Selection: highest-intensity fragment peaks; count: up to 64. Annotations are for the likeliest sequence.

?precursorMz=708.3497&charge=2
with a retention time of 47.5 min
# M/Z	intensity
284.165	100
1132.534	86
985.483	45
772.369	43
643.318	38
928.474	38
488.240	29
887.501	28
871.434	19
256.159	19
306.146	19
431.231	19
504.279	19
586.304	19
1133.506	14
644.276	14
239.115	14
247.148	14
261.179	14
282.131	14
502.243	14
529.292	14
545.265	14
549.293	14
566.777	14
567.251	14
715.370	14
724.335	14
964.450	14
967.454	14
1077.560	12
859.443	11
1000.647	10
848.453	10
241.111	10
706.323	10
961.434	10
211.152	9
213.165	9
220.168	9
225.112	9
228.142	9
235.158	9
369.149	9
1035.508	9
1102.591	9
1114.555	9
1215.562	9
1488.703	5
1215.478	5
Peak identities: 586.304 [y6], 643.318 [y7], 772.369 [y8], 871.434 [y9], 985.483 [y11], 1132.534 [y12], 566.777 [y12(2+)], 284.165 [b3], 431.231 [b4], 545.265 [b6], 967.454 [y11-H2O], 1114.555 [y12-H2O], 239.115 [int(TH)], 247.148 [int(VF)]
Proposed peptides:
1) [Acetyl]-AAVFGGVEGGGTHSK	0.90
Mods: acetylation on the N-terminus
Calculated monoisotopic mass: 1414.6841 Da
Share of listed intensity explained: 48%
Backbone bonds with an ion: 6 of 14
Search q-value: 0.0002
Order taken from the database: A1-V3, G10-K15

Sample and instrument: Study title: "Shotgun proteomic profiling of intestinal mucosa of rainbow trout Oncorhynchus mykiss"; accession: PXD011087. The sample is from Oncorhynchus mykiss. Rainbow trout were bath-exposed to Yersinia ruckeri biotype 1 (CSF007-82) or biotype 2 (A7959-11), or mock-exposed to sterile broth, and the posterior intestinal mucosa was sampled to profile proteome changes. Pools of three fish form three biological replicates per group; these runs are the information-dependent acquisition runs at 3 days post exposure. For digestion, trypsin was used. The experiment used TripleTOF 5600 as its mass spectrometer.